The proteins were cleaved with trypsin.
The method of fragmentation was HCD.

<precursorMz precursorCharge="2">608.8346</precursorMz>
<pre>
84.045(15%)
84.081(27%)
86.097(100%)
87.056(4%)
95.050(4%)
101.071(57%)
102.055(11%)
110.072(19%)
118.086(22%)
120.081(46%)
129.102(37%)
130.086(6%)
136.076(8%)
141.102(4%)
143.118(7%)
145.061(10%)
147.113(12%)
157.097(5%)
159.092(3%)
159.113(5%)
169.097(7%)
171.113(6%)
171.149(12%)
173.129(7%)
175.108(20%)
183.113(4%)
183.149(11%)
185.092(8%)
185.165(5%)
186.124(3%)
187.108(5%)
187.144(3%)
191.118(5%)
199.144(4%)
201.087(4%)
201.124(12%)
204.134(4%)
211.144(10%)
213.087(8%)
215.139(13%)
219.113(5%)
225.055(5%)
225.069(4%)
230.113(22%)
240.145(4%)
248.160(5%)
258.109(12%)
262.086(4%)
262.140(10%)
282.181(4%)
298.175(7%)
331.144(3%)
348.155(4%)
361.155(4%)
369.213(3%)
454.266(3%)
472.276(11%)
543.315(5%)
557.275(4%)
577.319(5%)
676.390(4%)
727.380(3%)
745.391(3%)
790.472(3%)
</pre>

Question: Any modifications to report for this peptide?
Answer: Yes. Mods: carbamidomethylation on C5.

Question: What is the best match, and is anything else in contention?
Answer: VTLTC[+57.0215]VAPLSGV
Match probability: 99%
Runners-up: none

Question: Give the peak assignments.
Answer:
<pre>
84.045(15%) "n/a"
84.081(27%) "n/a"
86.097(100%) "immonium L/I"
87.056(4%) "n/a"
95.050(4%) "n/a"
101.071(57%) "n/a"
102.055(11%) "n/a"
110.072(19%) "n/a"
118.086(22%) "y1"
120.081(46%) "n/a"
129.102(37%) "n/a"
130.086(6%) "n/a"
136.076(8%) "n/a"
141.102(4%) "n/a"
143.118(7%) "n/a"
145.061(10%) "n/a"
147.113(12%) "n/a"
157.097(5%) "y2-18"
159.092(3%) "n/a"
159.113(5%) "n/a"
169.097(7%) "n/a"
171.113(6%) "n/a"
171.149(12%) "n/a"
173.129(7%) "a2"
175.108(20%) "y2"
183.113(4%) "b2-18"
183.149(11%) "n/a"
185.092(8%) "n/a"
185.165(5%) "n/a"
186.124(3%) "n/a"
187.108(5%) "n/a"
187.144(3%) "n/a"
191.118(5%) "n/a"
199.144(4%) "n/a"
201.087(4%) "n/a"
201.124(12%) "b2"
204.134(4%) "n/a"
211.144(10%) "n/a"
213.087(8%) "n/a"
215.139(13%) "n/a"
219.113(5%) "n/a"
225.055(5%) "n/a"
225.069(4%) "n/a"
230.113(22%) "n/a"
240.145(4%) "n/a"
248.160(5%) "n/a"
258.109(12%) "n/a"
262.086(4%) "n/a"
262.140(10%) "y3"
282.181(4%) "internal-APL"
298.175(7%) "internal-PLS"
331.144(3%) "internal-C[+57.0215]VA"
348.155(4%) "n/a"
361.155(4%) "internal-TC[+57.0215]V"
369.213(3%) "internal-APLS"
454.266(3%) "y5-18"
472.276(11%) "y5"
543.315(5%) "y6"
557.275(4%) "b5-18"
577.319(5%) "n/a"
676.390(4%) "n/a"
727.380(3%) "b7-18"
745.391(3%) "b7"
790.472(3%) "n/a"
</pre>